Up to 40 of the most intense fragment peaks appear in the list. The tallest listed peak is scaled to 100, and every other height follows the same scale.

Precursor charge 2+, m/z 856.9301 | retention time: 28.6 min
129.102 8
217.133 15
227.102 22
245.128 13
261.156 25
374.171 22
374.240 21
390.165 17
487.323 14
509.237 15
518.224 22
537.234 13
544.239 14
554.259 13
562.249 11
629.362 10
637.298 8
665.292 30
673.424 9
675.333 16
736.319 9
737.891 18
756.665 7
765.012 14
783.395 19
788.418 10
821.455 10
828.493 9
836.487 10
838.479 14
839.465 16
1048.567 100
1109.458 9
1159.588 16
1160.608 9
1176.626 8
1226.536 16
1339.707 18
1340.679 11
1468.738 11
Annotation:
261.16 y2 +NK
374.24 y3 +I
487.32 y4 +I
673.42 y6 +SV
836.49 y7 +Y
1048.57 y9 +PD
1176.63 y10 +Q
1468.74 y12 +EY
783.40 y13++ +P
245.13 b2 +FP
374.17 b3 +E
537.23 b4 +Y
665.29 b5 +Q
1226.54 b10
129.10 y1-H2O
1109.46 b9-H2O
217.13 a2
509.24 a4
637.30 a5
227.10 internal-PE
390.17 internal-PEY
518.22 internal-PEYQ
562.25 internal-PDYSV
675.33 internal-PDYSVI
Candidates:
1. FPEYQPDYSVIINK, near certain, 99%
Mods: none
Monoisotopic mass: 1711.8457 Da
Precursor mass error: -0.1 ppm
Bonds covered: 10 of 13
From protein: Clathrin heavy chain (SS50377_14164, V6LQ88)

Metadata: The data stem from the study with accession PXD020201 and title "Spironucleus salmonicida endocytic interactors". Source species: Spironucleus salmonicida. Native anti-HA co-immunoprecipitation from wild-type and HA-CHC transgenic S. salmonicida trophozoites without cross-linking; SDS-PAGE, Instant blue staining, in-gel trypsin digestion; label-free LC-MS/MS on Orbitrap Fusion Lumos; Scaffold spectral-count filtering. Sample details: extract: native anti-HA co-immunoprecipitation eluate. The proteins had been digested by trypsin. For these measurements the instrument was Orbitrap Fusion Lumos.